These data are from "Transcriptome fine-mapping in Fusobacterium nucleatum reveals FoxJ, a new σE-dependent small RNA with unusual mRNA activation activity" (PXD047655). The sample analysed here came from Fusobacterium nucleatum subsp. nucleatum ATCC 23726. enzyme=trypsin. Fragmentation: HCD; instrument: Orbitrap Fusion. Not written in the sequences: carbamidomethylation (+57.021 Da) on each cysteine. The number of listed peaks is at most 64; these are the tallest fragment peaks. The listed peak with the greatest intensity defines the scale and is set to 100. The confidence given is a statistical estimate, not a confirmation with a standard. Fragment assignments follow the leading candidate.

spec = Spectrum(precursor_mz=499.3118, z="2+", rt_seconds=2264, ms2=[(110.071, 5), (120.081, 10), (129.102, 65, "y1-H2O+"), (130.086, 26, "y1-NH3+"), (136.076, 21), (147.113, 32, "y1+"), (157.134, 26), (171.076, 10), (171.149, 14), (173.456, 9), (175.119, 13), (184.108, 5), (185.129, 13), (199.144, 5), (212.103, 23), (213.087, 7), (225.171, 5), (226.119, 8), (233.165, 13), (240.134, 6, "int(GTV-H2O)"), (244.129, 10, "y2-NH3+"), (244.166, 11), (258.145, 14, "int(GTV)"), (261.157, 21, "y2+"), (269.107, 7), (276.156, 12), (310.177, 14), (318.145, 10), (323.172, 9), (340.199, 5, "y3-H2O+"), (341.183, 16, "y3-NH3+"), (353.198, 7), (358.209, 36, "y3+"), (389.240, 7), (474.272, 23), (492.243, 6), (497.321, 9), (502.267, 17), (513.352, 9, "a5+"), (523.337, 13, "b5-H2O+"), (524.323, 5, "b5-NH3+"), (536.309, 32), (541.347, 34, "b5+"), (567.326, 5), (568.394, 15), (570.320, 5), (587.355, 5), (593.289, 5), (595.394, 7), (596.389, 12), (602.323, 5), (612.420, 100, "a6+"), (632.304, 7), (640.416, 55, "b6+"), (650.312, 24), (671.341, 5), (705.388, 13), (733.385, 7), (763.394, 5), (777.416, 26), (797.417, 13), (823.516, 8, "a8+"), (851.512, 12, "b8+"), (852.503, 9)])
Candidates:
1. RILGTVPNK [0.99]
Elemental formula: C44H80N14O12 | Monoisotopic mass: 996.6080 Da | Precursor error: +1.0 ppm | Matched intensity: 47%